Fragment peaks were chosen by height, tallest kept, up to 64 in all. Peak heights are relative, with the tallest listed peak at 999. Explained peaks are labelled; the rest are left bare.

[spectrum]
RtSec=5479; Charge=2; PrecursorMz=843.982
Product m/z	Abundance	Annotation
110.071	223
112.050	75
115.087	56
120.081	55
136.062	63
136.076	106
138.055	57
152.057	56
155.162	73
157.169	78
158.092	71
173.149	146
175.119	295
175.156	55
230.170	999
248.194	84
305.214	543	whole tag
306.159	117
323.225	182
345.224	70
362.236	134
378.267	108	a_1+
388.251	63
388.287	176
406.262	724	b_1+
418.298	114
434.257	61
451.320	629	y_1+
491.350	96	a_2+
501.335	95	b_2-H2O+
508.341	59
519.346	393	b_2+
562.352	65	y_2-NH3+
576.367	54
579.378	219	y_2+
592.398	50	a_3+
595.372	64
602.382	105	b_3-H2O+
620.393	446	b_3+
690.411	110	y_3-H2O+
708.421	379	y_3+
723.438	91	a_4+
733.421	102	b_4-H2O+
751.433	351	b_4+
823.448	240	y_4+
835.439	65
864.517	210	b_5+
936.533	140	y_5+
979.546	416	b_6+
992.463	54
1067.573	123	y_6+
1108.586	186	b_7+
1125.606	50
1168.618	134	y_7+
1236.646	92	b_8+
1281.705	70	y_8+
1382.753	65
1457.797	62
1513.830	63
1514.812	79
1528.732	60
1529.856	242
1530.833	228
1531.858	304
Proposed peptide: [+304.2071]-TITMLDEQK[+304.2071] [0.99]
Modified residues: a TMTpro tag on the N-terminus and a TMTpro tag on K9 | Calculated mass: 1685.9519 Da | Cleavages seen: 8 of 8 | Protein match: Synaptosomal-associated protein 23 (SNAP23, O00161) | Position in protein: 41-49 | Protein's organism: Homo sapiens | Measured neutral mass: 1685.949 Da

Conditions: The sample under study is from Homo sapiens. Proteins were cut into peptides with trypsin. Tandem mass spectra were obtained on Orbitrap Exploris 480 by means of HCD fragmentation.